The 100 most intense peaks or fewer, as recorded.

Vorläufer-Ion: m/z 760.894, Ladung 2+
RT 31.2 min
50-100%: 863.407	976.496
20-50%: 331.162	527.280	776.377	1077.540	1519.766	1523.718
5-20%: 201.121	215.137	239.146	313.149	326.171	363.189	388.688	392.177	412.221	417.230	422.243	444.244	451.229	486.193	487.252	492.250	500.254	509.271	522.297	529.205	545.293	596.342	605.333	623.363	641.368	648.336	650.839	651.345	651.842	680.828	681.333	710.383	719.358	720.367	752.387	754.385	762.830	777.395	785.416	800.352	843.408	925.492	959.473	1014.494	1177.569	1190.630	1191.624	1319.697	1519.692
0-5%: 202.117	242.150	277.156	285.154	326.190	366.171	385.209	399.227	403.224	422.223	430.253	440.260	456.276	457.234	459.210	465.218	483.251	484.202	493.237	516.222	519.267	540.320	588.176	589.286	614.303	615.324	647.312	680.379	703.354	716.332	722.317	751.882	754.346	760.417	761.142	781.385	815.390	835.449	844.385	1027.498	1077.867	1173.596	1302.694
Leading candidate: TTQLTISGNLEDTK
How sure: 99%
Also possible: n/a
Mods: none
Formula: C63H109N17O26
Theoretical neutral mass: 1519.7730 Da
Share of listed intensity explained: 51%
Cleavages seen: 8 of 13
Measured neutral mass: 1519.773 Da
Peak assignments:
863.41  y8
976.50  y9
1077.54  y10
527.28  b5-H2O
776.38  y7
331.16  b3
363.19  y3
650.84  y12-H2O++
752.39  precursor-NH3++
1191.62  y11 isotope
651.35  y12-H2O++ isotope
545.29  b5
444.24  b4
651.84  y12-H2O++ 2nd isotope
1190.63  y11
959.47  y9-NH3
313.15  b3-H2O
710.38  y13++
388.69  y7++
719.36  y6
785.42  b8-NH3
215.14  int(LT)
720.37  y6 isotope
751.88  precursor-H2O++
459.21  int(LEDT)
285.15  int(GNL)
1173.60  y11-NH3
242.15  int(QL)

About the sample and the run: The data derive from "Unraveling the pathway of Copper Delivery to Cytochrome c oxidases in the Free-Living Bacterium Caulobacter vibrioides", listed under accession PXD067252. The sample was sourced from Caulobacter vibrioides NA1000. Recorded for this sample: strain: NA1000; material: whole cells. For digestion, trypsin was used. Data were collected on timsTOF Pro.